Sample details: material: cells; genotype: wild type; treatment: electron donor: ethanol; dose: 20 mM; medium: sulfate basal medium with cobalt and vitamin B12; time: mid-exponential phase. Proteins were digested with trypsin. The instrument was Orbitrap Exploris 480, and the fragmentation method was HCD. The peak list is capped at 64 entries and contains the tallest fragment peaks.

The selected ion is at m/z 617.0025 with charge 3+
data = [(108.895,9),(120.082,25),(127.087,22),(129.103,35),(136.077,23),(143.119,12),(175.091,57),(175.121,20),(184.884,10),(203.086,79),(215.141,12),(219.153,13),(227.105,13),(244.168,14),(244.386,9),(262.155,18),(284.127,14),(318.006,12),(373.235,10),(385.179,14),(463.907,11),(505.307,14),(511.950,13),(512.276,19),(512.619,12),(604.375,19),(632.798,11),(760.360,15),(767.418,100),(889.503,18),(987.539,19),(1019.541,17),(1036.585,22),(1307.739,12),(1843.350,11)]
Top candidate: AMLPEGTLFDAVVETKK [highly likely]
Molecular formula: C83H137N19O26S | Calculated mass: 1847.9703 Da | Bond coverage: 7 of 16 | Precursor neutral mass: 1847.986 Da
Annotated peaks:
m/z 505.307: y4
m/z 604.375: y5
m/z 889.503: y8
m/z 1036.585: y9
m/z 1307.739: y12
m/z 767.418: y14^2
m/z 511.950: y14^3
m/z 203.086: b2
m/z 129.103: y1-18
m/z 1019.541: y9-17
m/z 175.091: a2
m/z 215.141: internal TL
m/z 227.105: internal PE
m/z 284.127: internal PEG
m/z 385.179: internal PEGT
m/z 120.082: Imm-F